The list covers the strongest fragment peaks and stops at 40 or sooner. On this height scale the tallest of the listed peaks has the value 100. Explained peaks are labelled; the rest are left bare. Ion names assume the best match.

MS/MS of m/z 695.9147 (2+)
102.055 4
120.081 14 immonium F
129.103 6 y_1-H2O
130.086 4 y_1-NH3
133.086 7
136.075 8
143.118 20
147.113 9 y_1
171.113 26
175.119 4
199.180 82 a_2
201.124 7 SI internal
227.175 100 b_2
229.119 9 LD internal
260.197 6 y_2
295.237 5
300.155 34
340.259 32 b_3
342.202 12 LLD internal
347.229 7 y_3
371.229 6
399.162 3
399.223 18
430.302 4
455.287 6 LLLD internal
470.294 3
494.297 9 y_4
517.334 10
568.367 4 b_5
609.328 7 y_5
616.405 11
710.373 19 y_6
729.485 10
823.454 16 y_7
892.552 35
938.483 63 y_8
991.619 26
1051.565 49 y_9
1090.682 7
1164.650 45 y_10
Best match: LLLLDITDFSIK, 99%
Formula: C66H111N13O19; Calculated monoisotopic mass: 1389.8119 Da; Matched intensity: 68%; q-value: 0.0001; Order not fixed by the main ion series: none

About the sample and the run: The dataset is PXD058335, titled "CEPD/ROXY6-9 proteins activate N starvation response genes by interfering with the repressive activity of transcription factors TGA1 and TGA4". The specimen is from Arabidopsis thaliana. Sample details: strain: Col-0; material: root; treatment: biotin 150 µM, 1 h; extract: streptavidin pull-down of biotinylated proteins. Proteins were subjected to digestion with trypsin. The instrument used was Q Exactive HF. Note that fragments of known charge are reported as if singly charged.